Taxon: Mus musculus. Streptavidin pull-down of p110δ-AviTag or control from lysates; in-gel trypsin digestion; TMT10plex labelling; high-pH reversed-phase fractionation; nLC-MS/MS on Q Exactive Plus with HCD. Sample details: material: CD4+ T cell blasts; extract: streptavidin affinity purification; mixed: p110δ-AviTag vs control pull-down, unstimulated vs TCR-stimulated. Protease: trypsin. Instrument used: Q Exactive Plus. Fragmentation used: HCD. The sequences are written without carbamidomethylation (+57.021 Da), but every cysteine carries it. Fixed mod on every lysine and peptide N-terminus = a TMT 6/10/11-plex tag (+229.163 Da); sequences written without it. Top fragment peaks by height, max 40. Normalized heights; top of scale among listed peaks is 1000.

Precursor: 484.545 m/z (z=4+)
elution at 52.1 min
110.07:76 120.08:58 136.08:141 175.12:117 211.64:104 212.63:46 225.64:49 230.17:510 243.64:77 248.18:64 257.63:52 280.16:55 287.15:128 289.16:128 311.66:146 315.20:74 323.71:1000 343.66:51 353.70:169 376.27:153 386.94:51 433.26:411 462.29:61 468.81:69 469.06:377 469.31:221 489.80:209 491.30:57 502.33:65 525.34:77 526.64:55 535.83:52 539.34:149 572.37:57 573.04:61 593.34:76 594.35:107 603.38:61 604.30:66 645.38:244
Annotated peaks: 323.71 -> y(3)++, 230.17 -> intact tag, 433.26 -> b(3)++, 645.38 -> b(7)++, 489.80 -> b(4)++, 376.27 -> y(1), 539.34 -> b(5)++, 136.08 -> Y immonium, 593.34 -> y(8)++, 315.20 -> y(3)-NH3++, 535.83 -> y(7)++
Proposed peptide: YKDLVPDNRK (0.99)
Modifications: only the fixed ones
Formula: C79[13C]12H150N19[15N]3O23
Theoretical neutral mass: 1934.1558 Da
Explained intensity: 53%
Backbone bonds with an ion: 6 of 9
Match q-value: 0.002
Organism: Mus musculus
Precursor neutral mass: 1934.151 Da
Order not shown by the fragments: Y1-K2, P6-D7, N8-R9